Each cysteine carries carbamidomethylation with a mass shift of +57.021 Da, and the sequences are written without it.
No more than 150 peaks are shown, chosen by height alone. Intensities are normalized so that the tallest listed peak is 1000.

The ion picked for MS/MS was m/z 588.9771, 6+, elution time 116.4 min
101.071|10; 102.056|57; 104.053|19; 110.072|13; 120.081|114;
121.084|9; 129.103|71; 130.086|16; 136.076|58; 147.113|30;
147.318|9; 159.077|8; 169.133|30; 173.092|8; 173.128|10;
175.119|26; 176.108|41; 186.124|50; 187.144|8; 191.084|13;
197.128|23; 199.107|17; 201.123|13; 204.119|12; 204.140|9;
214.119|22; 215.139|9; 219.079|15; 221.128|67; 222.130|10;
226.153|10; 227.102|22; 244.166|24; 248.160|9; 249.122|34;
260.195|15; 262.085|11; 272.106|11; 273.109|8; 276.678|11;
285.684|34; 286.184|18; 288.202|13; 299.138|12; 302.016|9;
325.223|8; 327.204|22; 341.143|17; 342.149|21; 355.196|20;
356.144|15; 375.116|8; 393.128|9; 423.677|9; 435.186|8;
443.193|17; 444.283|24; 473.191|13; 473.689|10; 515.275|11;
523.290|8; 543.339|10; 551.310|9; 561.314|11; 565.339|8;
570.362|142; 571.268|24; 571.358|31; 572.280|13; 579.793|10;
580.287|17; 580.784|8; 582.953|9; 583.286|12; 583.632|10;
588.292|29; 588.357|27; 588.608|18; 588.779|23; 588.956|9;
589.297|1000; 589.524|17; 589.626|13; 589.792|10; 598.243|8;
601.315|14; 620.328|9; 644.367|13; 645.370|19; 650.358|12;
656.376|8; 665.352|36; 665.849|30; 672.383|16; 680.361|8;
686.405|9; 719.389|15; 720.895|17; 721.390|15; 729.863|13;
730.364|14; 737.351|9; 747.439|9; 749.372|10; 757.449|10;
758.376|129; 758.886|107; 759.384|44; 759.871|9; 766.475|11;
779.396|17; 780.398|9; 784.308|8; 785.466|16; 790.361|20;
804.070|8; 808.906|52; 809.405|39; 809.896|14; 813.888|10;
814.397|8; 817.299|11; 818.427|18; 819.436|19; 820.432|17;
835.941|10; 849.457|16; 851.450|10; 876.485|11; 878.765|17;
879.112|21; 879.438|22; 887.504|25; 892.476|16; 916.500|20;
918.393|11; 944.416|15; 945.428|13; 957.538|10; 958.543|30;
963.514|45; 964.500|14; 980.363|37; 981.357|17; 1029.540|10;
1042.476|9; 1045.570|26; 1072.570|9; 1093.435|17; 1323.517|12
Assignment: YEEHEEYITEPEKPIPVKPVPEEPVPTKPK, 90%
Molecular formula: C163H250N36O51
Monoisotopic mass: 3527.8076 Da
Precursor error: +3.2 ppm
Protein's organism: Homo sapiens
Observed mass: 3527.819 Da
Order taken from the database: Y1-E6, T9-V20, P21-E22, P24-V25, P26-K28
Ions assigned:
| m/z | ion |
|---|---|
| 147.11 | y1 |
| 244.17 | y2 |
| 570.36 | y5 |
| 285.68 | y5^2 |
| 766.48 | y7 |
| 561.31 | y10^2 |
| 817.30 | b6 |
| 980.36 | b7 |
| 1093.44 | b8 |
| 878.77 | b22^3 |
| 129.10 | y1-18 |
| 130.09 | y1-17 |
| 226.15 | y2-18 |
| 276.68 | y5-18^2 |
| 325.22 | internal PVK |
| 327.20 | internal PTK |
| 355.20 | internal PEK |
| 356.14 | internal EPE |
| 102.06 | imm. E |
| 110.07 | imm. H |
| 136.08 | imm. Y |
| 286.18 | y5^2 isotope |
| 981.36 | b7 isotope |

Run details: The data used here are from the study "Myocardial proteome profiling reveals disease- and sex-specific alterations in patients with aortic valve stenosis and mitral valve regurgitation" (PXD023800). Biological source: Homo sapiens. Digestion: trypsin. Fragmented by HCD.